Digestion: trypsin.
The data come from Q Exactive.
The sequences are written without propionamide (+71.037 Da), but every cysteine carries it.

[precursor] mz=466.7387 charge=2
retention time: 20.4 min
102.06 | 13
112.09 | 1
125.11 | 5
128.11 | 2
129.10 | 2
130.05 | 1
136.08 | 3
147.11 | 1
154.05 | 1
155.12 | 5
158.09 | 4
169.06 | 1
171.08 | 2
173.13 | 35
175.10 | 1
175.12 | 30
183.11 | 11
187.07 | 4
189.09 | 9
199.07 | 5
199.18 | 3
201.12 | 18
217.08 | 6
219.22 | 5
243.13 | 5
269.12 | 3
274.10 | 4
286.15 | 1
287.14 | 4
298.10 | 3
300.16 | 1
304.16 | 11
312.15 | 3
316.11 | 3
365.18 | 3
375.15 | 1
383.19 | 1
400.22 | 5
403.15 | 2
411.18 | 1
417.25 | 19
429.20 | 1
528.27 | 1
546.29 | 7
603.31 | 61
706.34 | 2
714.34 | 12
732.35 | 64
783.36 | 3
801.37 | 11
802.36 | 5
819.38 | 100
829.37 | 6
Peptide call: LSEGELER
Estimated confidence: 0.99
Other contenders: nothing close
PTMs: none | Molecular formula: C38H65N11O16 | Monoisotopic mass: 931.4611 Da | Error: +1.9 ppm | Explained intensity: 90% | Neutral mass: 931.463 Da
Peaks accounted for:
102.06	imm. E
112.09	imm. R-NH3
158.09	y(1)-NH3
169.06	int EG-H2O
173.13	a(2)
175.12	y(1)
183.11	b(2)-H2O
187.07	int EG
189.09	int SE-CO
199.07	int SE-H2O
201.12	b(2)
217.08	int SE
243.13	int EL
274.10	int SEG
286.15	y(2)-H2O
287.14	y(2)-NH3
298.10	int EGE-H2O
300.16	int GEL
304.16	y(2)
312.15	b(3)-H2O
316.11	int EGE
400.22	y(3)-NH3
403.15	int SEGE
417.25	y(3)
429.20	int EGEL
528.27	y(4)-H2O
546.29	y(4)
603.31	y(5)
714.34	y(6)-H2O
732.35	y(6)
801.37	y(7)-H2O
802.36	y(7)-NH3
819.38	y(7)